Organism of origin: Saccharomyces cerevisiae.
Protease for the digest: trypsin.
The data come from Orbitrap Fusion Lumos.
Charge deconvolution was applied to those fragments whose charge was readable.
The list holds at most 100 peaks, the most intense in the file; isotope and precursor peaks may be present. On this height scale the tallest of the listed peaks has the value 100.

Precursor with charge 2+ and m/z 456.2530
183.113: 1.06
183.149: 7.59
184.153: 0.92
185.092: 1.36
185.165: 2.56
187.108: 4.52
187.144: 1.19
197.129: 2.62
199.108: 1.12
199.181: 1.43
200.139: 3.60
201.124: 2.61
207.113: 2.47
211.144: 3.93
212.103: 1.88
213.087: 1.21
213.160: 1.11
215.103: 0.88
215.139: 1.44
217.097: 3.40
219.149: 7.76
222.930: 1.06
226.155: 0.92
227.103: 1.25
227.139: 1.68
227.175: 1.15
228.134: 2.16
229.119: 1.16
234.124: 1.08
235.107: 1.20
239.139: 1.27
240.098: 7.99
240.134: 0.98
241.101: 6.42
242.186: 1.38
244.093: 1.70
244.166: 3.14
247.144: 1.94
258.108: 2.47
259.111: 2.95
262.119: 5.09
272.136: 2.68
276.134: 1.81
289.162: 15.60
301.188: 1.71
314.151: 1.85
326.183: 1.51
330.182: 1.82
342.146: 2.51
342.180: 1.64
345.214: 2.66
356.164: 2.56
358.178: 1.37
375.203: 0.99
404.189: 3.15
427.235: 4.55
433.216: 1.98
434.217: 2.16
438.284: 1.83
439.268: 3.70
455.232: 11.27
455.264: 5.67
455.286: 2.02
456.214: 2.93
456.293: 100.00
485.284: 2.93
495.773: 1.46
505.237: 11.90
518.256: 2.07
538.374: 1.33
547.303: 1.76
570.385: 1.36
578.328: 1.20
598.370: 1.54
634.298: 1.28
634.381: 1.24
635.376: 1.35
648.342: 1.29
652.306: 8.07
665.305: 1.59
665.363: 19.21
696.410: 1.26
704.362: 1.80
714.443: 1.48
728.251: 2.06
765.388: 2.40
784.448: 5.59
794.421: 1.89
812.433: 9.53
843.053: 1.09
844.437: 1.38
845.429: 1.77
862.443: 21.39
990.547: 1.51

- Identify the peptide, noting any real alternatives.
  VFSFNGLK, near certain, 99%

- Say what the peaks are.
  a(2) = 219.149, y(2)-H2O = 242.186, b(2) = 247.144, y(5) = 578.328, b(6)-H2O = 634.298, y(6)-NH3 = 648.342, b(6) = 652.306, y(6) = 665.363, b(7) = 765.388, y(7)-H2O = 794.421, y(7) = 812.433